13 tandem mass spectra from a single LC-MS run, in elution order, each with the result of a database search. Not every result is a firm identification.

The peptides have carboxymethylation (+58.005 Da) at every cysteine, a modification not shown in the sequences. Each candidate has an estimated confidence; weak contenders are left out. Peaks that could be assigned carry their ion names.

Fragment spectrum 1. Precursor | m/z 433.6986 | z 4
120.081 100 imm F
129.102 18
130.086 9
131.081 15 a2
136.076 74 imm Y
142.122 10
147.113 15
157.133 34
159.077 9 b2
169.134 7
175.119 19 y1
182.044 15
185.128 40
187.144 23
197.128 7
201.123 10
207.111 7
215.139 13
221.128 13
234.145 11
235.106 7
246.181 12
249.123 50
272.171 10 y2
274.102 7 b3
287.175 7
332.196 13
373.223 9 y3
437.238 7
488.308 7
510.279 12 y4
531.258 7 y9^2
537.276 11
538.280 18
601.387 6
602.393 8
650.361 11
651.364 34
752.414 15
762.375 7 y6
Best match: SADSFYADIDHHTPR
Chance of being right: 0.95
Close rivals: none
PTMs: none; Elemental formula: C75H106N22O26; Error: +0.2 ppm; Organism: Callithrix jacchus

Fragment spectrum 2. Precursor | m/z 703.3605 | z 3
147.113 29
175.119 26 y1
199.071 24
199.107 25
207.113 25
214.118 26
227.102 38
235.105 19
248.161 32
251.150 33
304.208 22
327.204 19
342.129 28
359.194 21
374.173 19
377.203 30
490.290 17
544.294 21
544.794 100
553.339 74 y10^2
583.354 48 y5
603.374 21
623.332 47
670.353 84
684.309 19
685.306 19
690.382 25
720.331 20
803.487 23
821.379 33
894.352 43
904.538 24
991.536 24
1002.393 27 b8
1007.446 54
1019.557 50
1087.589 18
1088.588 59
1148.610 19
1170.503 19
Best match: WLHSM(+15.99)TDDPPTVKPLTPR selected as M+1
Chance of being right: 0.55
Close rivals: none

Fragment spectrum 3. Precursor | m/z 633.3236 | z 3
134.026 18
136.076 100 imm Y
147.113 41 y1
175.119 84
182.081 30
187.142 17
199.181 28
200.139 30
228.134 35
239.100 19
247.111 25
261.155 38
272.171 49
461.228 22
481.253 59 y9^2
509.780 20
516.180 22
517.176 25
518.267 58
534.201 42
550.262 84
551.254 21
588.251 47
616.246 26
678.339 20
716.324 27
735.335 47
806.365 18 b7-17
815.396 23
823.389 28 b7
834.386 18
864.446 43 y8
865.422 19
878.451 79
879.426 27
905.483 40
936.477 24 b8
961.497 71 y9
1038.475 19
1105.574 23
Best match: SFHNLSHLPPSYEAAVK selected as M+1
Chance of being right: 0.80
Close rivals: none

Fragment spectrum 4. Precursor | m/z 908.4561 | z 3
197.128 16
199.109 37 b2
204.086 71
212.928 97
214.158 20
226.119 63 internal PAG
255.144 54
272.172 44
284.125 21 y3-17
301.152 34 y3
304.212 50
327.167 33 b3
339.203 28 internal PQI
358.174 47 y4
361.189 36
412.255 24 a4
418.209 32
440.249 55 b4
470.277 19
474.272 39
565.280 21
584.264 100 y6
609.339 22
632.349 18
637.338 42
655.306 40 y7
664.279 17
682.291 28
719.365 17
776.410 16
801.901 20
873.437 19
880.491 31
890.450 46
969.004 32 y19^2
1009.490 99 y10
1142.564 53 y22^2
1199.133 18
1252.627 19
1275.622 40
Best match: TPQISCVPQRPAGALHPEKAPEGPQG
Chance of being right: 0.90
Close rivals: none
PTMs: only the fixed ones; Elemental formula: C117H187N35O38S; Error: -1.2 ppm; Organism: Callithrix jacchus

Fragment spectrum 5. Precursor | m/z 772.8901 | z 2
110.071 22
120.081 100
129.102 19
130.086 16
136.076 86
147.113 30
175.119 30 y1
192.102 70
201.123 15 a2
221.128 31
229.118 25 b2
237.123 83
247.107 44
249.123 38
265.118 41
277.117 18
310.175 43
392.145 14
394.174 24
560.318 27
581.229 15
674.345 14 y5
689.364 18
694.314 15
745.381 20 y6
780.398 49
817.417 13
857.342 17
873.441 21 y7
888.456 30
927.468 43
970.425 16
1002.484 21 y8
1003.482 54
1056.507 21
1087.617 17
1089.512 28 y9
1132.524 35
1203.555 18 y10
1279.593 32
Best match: IDLNSEQAEQLER
Chance of being right: 0.90
Close rivals: none
PTMs: none; Elemental formula: C63H105N19O26; Error: +11.5 ppm; Organism: Callithrix jacchus

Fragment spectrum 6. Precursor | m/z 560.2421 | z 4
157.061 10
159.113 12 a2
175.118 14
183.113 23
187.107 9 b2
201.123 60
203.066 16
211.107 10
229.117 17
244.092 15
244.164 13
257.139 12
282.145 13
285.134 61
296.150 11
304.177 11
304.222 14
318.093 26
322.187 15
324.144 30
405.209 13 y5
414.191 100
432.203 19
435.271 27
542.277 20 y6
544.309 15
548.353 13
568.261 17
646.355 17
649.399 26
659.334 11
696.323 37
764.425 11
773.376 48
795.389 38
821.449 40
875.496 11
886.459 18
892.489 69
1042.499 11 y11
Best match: VSDDMYCSHVAGQMLHGGGSK selected as M+1
Chance of being right: 0.60
Close rivals: none

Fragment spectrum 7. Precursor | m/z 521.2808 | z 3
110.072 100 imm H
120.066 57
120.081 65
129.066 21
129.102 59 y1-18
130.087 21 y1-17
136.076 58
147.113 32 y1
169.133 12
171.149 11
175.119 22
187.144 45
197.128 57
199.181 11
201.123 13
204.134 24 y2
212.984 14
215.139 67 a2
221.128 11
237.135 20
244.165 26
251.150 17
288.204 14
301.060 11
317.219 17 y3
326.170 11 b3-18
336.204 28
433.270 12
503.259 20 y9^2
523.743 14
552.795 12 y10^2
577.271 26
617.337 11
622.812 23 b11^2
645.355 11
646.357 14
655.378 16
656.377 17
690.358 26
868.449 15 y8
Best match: EITIVHDADLHIGK selected as M+1
Chance of being right: 0.85
Close rivals: none
PTMs: none; Elemental formula: C69H113N19O22; Organism: Callithrix jacchus

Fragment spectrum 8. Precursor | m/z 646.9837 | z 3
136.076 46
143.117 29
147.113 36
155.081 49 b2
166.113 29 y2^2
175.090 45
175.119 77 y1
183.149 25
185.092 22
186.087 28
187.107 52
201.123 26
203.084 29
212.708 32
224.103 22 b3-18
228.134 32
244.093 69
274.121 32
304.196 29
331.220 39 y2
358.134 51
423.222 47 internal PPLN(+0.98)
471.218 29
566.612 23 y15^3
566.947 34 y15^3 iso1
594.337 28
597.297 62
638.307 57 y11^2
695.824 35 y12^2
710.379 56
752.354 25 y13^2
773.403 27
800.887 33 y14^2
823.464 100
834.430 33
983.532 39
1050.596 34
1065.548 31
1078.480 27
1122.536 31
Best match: GPSPPLN(+0.98)GNILSCSPDRR
Chance of being right: 0.90
Close rivals: none
PTMs: deamidation on N7; Elemental formula: C80H131N25O29S; Error: +1.4 ppm; Organism: Callithrix jacchus

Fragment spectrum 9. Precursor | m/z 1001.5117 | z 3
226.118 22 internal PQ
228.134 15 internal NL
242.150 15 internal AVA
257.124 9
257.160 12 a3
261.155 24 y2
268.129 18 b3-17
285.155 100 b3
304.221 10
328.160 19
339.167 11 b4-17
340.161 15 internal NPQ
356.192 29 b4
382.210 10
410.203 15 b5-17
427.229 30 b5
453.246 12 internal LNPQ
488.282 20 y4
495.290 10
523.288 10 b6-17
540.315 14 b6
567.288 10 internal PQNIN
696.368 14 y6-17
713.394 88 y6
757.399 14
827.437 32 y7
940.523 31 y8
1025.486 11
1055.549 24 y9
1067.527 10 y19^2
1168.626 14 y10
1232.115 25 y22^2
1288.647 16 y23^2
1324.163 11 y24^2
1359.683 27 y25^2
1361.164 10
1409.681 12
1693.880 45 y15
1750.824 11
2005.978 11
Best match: NAVAALSEISESHPNSNLLDLNPQNINK
Chance of being right: 0.90
Close rivals: none
PTMs: none; Elemental formula: C127H208N38O46; Error: +0.9 ppm

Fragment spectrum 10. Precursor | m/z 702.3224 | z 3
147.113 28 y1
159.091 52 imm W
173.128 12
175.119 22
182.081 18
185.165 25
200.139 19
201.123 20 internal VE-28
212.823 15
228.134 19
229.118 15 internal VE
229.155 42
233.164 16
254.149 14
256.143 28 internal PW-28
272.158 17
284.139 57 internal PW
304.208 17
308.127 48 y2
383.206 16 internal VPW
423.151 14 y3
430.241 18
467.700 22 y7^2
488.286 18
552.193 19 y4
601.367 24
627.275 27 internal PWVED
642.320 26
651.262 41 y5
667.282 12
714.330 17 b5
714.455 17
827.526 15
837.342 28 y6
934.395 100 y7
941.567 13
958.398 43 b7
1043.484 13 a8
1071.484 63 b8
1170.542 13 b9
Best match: YQWHVEDLVPWVEDCK selected as M+1
Chance of being right: 0.99
Close rivals: none
PTMs: only the fixed ones; Elemental formula: C97H134N22O29S; Organism: Callithrix jacchus

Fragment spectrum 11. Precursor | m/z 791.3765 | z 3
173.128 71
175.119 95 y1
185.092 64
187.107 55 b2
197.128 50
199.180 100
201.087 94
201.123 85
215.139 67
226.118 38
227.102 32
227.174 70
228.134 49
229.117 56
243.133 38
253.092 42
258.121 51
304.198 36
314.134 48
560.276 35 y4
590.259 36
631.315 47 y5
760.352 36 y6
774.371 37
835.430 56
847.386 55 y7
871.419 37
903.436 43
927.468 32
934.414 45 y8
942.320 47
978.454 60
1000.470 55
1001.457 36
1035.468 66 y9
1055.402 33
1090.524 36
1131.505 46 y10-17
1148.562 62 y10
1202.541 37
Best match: SVLSVCFPGCLLTSSEAEQQR selected as M+2
Chance of being right: 0.90
Close rivals: none
PTMs: only the fixed ones; Elemental formula: C99H160N26O37S2; Organism: Callithrix jacchus

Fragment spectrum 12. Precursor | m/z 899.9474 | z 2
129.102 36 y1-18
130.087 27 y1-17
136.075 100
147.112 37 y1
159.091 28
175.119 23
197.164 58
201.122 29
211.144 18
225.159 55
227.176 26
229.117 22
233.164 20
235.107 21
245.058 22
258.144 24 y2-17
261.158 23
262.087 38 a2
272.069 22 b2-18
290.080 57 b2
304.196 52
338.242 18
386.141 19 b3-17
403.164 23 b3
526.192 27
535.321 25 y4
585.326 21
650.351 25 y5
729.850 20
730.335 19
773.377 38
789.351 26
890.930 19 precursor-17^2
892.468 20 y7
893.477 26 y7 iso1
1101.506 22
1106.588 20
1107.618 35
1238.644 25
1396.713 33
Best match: QCIGTMTIEIDFLQK selected as M+1
Chance of being right: 0.99
Close rivals: none
PTMs: only the fixed ones; Elemental formula: C78H128N18O26S2

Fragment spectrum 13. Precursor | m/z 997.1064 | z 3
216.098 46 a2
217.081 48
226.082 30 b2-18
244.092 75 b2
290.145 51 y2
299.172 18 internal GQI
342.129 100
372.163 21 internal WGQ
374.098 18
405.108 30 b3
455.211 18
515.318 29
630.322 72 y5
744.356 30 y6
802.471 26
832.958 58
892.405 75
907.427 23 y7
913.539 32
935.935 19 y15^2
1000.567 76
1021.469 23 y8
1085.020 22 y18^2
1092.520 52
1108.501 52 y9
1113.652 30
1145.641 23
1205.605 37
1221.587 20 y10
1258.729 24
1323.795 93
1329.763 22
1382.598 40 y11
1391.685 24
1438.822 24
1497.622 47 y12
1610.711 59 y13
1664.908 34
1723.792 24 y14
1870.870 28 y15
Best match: NECTEWGQIFILDCLSNYNPKDDR
Chance of being right: 0.99
Close rivals: none
PTMs: only the fixed ones; Elemental formula: C128H189N33O46S2; Error: +2.3 ppm

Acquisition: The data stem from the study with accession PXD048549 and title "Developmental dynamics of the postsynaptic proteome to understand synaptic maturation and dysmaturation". Organisms in this study: Callithrix jacchus and Mus musculus. The study tracks how the protein composition of the postsynaptic density changes during brain development in mice (2 to 12 weeks) and common marmosets (0 to 24 months) using label-free proteomics of purified postsynaptic density fractions. This dataset holds a single marmoset brain run, so it supports no within-dataset comparison. Sample details: health: normal; time: adult; extract: postsynaptic density fraction. Cleaved with trypsin. Mass spectrometer Q Exactive HF-X, fragmentation HCD.